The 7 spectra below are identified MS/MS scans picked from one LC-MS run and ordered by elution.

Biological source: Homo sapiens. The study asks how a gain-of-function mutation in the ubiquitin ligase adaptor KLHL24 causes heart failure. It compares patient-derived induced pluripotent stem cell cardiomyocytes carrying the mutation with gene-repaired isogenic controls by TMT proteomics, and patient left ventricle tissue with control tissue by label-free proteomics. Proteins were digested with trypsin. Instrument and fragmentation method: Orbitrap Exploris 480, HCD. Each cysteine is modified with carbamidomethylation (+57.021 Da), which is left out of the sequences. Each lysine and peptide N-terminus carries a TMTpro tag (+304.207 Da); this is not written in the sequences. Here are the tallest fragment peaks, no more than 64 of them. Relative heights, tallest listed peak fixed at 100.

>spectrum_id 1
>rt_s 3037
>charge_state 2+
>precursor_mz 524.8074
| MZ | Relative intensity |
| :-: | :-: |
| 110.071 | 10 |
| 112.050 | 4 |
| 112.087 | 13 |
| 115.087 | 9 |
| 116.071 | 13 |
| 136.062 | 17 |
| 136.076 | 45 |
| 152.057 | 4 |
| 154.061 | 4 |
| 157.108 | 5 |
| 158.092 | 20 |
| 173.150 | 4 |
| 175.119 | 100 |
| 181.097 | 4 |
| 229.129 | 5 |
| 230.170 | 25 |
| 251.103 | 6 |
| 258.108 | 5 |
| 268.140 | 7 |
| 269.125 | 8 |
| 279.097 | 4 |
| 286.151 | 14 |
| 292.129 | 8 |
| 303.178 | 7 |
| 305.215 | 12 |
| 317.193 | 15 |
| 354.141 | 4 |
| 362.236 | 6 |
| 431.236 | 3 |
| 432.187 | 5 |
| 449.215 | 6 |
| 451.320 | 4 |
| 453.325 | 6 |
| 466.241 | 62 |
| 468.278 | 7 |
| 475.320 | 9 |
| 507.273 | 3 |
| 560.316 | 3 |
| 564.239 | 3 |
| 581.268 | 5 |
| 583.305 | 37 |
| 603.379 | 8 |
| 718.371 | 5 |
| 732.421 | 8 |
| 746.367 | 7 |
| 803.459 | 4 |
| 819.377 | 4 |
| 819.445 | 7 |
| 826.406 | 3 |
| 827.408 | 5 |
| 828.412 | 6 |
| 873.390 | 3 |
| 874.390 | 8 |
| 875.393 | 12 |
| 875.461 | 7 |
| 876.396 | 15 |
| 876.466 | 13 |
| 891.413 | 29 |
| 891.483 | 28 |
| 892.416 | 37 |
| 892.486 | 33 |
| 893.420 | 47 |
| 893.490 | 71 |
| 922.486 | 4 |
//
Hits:
- GLQEAAR, probable
Protein match: Leucine zipper putative tumor suppressor 2 (LZTS2, Q9BRK4)
Position in protein: 494-500
Peak labels: imm(R-17) (112.09) | y_1-18 (157.11) | y_1-17 (158.09) | y_1 (175.12) | y_2-17 (229.13) | whole tag (305.22) | y_3 (317.19) | b_1 (362.24) | b_2 (475.32) | b_3 (603.38) | b_4 (732.42) | b_5 (803.46)

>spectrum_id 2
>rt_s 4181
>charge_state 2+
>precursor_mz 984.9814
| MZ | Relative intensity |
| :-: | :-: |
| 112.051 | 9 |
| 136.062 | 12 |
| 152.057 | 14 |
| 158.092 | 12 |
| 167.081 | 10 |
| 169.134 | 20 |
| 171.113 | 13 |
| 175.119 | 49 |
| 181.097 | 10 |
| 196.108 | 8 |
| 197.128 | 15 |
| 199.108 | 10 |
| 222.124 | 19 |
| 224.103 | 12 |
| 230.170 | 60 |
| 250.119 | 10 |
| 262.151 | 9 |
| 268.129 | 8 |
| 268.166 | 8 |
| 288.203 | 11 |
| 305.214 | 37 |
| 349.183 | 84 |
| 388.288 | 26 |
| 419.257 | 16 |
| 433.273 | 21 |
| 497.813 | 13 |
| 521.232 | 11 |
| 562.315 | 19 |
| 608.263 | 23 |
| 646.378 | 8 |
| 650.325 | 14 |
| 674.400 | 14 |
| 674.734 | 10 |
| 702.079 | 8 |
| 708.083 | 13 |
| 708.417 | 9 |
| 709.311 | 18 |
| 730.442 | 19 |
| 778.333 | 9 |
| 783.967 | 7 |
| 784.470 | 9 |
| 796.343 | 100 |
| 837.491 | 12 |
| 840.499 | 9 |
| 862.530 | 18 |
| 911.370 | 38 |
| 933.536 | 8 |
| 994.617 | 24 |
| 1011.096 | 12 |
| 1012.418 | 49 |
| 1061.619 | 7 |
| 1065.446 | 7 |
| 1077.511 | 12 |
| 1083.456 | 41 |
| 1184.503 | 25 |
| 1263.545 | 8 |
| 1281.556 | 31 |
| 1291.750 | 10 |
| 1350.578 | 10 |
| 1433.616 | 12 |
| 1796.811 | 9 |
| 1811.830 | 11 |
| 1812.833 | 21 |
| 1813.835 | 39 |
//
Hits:
- NACIECSVNQNSIR, probable
Protein match: Ataxin-10 (ATXN10, Q9UBB4)
Position in protein: 90-103
Peak labels: y_1-17 (158.09) | y_1 (175.12) | y_2 (288.20) | whole tag (305.21) | b_1 (419.26) | b_3 (650.33) | y_9 (1077.51)

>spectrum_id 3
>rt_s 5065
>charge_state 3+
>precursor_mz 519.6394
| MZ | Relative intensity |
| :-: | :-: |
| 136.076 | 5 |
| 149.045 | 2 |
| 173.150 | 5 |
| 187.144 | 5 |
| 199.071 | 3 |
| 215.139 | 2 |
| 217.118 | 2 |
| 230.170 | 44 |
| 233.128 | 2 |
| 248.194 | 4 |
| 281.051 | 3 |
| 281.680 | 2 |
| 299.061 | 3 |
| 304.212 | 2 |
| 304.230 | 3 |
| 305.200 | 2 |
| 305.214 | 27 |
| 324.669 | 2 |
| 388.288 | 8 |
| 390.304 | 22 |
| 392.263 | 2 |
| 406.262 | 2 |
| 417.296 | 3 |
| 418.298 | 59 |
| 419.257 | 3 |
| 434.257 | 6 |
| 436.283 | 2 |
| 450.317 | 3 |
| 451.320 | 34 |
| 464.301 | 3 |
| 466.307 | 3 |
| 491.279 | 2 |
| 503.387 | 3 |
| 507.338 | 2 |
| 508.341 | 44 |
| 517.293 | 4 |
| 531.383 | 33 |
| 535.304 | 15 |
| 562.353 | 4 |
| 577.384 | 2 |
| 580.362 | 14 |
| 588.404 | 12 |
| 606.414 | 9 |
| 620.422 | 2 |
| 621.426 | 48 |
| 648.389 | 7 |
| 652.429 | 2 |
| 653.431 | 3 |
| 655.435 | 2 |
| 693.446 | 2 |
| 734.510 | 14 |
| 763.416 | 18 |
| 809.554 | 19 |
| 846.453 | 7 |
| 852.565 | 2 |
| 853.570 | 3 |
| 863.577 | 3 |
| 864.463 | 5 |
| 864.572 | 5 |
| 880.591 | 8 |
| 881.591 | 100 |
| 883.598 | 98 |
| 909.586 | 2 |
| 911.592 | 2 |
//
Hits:
- ETLDTLEK, secure
Protein match: Nardilysin (NRDC, O43847)
Position in protein: 387-394
Peak labels: y_2-18^2 (281.68) | whole tag (305.21) | a_1 (406.26) | b_1 (434.26) | y_1 (451.32) | b_2-18 (517.29) | b_2 (535.30) | y_2-18 (562.35) | y_2 (580.36) | b_3 (648.39) | y_3 (693.45) | b_4 (763.42) | b_5-18 (846.45) | b_5 (864.46)

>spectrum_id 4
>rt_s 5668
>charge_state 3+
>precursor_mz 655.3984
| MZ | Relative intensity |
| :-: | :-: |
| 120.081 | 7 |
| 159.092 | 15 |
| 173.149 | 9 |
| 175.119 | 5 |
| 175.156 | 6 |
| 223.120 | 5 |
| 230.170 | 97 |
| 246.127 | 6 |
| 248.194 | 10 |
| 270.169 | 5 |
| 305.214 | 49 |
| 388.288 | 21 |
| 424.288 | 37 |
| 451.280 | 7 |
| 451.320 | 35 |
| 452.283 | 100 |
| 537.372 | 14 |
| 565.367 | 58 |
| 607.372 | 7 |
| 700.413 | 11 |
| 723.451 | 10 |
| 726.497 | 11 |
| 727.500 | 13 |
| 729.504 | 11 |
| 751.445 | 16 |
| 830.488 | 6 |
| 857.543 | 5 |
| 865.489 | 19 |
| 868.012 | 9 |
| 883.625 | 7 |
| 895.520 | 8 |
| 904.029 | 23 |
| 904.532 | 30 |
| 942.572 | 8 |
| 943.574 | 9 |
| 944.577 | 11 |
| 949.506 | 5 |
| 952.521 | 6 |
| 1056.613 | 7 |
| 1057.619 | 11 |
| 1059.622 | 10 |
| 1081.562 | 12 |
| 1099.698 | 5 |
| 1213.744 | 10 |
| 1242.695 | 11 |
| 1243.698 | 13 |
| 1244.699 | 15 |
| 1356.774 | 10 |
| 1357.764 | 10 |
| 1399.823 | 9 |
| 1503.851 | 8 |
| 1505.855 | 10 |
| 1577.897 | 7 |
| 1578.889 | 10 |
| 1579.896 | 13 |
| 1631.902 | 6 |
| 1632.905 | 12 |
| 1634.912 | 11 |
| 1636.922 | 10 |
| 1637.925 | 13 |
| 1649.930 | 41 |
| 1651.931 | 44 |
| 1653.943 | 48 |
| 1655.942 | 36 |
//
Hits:
- FIWNSEKK, secure
Protein match: Sodium/potassium-transporting ATPase subunit beta-1 (ATP1B1, P05026)
Position in protein: 15-22
Peak labels: imm(F) (120.08) | imm(W) (159.09) | whole tag (305.21) | a_1 (424.29) | y_1 (451.32) | b_1 (452.28) | a_2 (537.37) | b_2 (565.37) | y_5^2 (607.37) | y_6^2 (700.41) | a_3 (723.45) | b_3 (751.45) | b_4 (865.49) | y_2 (883.63) | b_5 (952.52) | b_6 (1081.56) | y_4 (1099.70) | y_5 (1213.74) | y_6 (1399.82)

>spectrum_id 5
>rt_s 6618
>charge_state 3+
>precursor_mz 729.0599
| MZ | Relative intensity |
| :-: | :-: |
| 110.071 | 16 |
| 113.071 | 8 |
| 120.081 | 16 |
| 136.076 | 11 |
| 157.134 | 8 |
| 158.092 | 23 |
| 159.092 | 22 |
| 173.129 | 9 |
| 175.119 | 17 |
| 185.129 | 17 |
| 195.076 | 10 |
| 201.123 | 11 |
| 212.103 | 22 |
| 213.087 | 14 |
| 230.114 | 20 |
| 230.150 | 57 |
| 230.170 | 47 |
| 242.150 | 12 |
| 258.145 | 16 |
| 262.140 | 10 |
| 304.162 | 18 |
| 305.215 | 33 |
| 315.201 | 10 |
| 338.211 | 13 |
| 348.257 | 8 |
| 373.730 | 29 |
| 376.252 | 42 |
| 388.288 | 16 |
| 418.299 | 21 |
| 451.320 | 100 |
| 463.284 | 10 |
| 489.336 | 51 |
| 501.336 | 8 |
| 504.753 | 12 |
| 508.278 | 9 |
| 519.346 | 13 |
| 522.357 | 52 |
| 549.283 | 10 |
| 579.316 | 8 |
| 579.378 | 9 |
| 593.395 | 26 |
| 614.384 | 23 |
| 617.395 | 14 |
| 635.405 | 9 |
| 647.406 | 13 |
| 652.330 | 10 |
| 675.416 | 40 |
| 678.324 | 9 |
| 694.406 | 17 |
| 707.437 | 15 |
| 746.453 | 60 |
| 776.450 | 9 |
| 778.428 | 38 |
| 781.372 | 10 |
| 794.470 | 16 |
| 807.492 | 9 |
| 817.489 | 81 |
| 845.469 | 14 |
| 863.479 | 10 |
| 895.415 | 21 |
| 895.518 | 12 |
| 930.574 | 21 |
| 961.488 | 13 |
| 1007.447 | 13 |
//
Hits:
- M[Oxidation]EAENLEQLIDQK, probable
Protein match: Laminin subunit gamma-1 (LAMC1, P11047)
Position in protein: 1291-1303
Peak labels: whole tag (305.22) | y_1 (451.32) | y_2 (579.38) | b_3 (652.33) | y_3 (694.41) | b_4 (781.37) | y_4 (807.49) | b_5 (895.42)
Another precursor seems to contribute: AIWAALQTQTSNAAK [z=3] - b_2 (489.34) | y_2 (522.36) | y_3 (593.40) | b_3 (675.42) | y_4 (707.44) | b_4 (746.45) | y_5 (794.47) | b_5 (817.49) | y_6 (895.52) | b_6 (930.57)

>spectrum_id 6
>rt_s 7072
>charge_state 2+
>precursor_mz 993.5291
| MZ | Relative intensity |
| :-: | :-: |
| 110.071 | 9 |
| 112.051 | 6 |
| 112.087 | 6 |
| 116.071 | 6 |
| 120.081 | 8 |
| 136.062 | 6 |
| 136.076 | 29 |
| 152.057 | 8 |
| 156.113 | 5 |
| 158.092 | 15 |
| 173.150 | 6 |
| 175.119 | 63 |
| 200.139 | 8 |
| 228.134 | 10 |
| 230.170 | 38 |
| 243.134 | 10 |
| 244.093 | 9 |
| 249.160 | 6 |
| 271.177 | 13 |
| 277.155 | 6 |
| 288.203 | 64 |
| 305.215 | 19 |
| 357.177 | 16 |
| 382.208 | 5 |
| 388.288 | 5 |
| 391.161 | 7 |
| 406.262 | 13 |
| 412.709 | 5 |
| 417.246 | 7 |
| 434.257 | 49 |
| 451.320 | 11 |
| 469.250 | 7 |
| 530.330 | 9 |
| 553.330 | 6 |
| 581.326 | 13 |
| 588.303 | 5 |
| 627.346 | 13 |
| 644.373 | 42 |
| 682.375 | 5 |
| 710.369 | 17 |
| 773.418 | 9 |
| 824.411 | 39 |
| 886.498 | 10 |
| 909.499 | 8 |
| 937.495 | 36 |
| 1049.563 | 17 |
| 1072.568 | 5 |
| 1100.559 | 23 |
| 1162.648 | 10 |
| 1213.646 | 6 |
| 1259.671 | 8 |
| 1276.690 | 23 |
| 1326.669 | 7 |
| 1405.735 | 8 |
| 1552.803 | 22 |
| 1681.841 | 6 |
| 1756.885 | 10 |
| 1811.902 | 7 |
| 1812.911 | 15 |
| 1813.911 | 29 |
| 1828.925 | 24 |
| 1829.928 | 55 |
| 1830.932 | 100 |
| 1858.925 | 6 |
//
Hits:
- EFENLYIENLELR, secure
Protein match: WD repeat-containing protein 37 (WDR37, Q9Y2I8)
Position in protein: 68-80
Peak labels: imm(R-17) (112.09) | imm(F) (120.08) | imm(Y) (136.08) | y_1-17 (158.09) | y_1 (175.12) | internal NL-28 (200.14) | internal NL (228.13) | internal IE (243.13) | internal EN (244.09) | internal LY-28 (249.16) | y_2-17 (271.18) | internal LY (277.16) | y_2 (288.20) | whole tag (305.22) | internal ENL (357.18) | internal FEN (391.16) | a_1 (406.26) | y_3 (417.25) | b_1 (434.26) | y_4 (530.33) | a_2 (553.33) | b_2 (581.33) | y_5-17 (627.35) | y_5 (644.37) | a_3 (682.38) | b_3 (710.37) | y_6 (773.42) | b_4 (824.41) | y_7 (886.50) | a_5 (909.50) | b_5 (937.50) | y_8 (1049.56) | a_6 (1072.57) | b_6 (1100.56) | y_9 (1162.65) | b_7 (1213.65) | y_10-17 (1259.67) | y_10 (1276.69) | y_11 (1405.74) | y_12 (1552.80) | b_11-17 (1681.84)

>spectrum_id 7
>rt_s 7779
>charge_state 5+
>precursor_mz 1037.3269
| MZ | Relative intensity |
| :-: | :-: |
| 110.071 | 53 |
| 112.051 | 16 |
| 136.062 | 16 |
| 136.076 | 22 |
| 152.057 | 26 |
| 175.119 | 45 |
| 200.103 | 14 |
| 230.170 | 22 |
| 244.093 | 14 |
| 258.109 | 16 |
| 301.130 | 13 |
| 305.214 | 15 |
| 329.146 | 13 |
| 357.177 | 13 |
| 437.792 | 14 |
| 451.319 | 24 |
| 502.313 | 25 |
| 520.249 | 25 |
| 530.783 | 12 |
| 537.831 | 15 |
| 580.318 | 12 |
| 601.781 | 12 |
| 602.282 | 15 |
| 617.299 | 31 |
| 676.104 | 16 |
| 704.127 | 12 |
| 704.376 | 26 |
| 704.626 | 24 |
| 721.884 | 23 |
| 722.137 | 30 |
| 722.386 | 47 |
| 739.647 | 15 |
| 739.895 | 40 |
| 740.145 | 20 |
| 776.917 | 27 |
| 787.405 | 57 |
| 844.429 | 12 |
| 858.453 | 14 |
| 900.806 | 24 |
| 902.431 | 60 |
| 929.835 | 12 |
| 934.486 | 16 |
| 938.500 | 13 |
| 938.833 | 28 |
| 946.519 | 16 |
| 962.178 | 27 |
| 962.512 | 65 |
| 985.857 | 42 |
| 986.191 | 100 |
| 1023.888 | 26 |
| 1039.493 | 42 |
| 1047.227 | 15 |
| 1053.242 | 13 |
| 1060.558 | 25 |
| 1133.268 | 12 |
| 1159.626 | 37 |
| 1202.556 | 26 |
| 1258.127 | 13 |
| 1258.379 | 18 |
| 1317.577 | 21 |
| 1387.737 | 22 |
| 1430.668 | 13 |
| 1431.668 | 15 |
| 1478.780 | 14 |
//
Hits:
- KHEAFESDLAAHQDRVEQIAAIAQELNELDYHDAVNVNDR, probable
Protein match: Alpha-actinin-2 (ACTN2, P35609)
Position in protein: 443-482
Peak labels: imm(H) (110.07) | imm(Y) (136.08) | y_1 (175.12) | whole tag (305.21) | internal AQE (329.15) | internal VEQ (357.18) | b_2^2 (437.79) | b_3^2 (502.31) | y_9^2 (520.25) | b_4^2 (537.83) | y_10^2 (601.78) | y_10^2 iso1 (602.28) | y_5 (617.30) | b_8^2 (776.92) | y_7 (787.41) | b_18^3 (900.81) | y_8 (902.43) | b_19^3 (938.50) | b_19^3 iso1 (938.83) | b_20^3 (962.18) | b_20^3 iso1 (962.51) | b_21^3 (985.86) | b_21^3 iso1 (986.19) | y_9 (1039.49) | b_23^3 (1047.23) | y_10 (1202.56) | y_11 (1317.58) | y_12 (1430.67) | y_12 iso1 (1431.67)